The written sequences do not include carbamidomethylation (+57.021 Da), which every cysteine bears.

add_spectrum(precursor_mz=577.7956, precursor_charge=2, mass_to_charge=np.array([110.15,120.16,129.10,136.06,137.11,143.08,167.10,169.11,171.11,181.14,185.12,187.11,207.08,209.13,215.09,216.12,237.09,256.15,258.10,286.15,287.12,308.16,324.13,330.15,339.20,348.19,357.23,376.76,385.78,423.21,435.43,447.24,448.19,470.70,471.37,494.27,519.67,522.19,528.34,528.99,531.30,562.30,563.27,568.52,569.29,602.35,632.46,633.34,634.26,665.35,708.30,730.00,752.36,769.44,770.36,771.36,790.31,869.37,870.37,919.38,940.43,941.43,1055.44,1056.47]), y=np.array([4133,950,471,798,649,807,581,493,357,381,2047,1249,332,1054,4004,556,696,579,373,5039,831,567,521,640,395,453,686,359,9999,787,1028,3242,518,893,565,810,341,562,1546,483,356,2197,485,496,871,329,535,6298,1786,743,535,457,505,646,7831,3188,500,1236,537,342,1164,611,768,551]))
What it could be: {"VDAVHADVYR[Label:13C(6)15N(4)]": 0.99}
Modified residues: a heavy SILAC label on R10
Precursor mass error: +1.0 ppm
Matched intensity: 79%
Backbone bonds with an ion: 9 of 9
Observed mass: 1153.577 Da
Order taken from the database: none
Ions assigned: H immonium = 110.15; Y immonium = 136.06; y1-H2O = 167.10; y1 = 185.12; a2 = 187.11; b2 = 215.09; a3 = 258.10; b3 = 286.15; y2-H2O = 330.15; y2 = 348.19; a4 = 357.23; y6^2 = 385.78; y7^2 = 435.43; y3 = 447.24; y3 M+1 = 448.19; y8^2 = 470.70; a5 = 494.27; b5 = 522.19; y9^2 = 528.34; y4 = 562.30; y4 M+1 = 563.27; y5 = 633.34; y5 M+1 = 634.26; b7 = 708.30; y6-H2O = 752.36; y6 = 770.36; y6 M+1 = 771.36; y7 = 869.37; y7 M+1 = 870.37; y8 = 940.43; y8 M+1 = 941.43; y9 = 1055.44; y9 M+1 = 1056.47

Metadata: Source organism: Homo sapiens. Mass spectrometer used: Orbitrap Fusion. Fragments were measured at unit resolution, so match them within 0.5 m/z.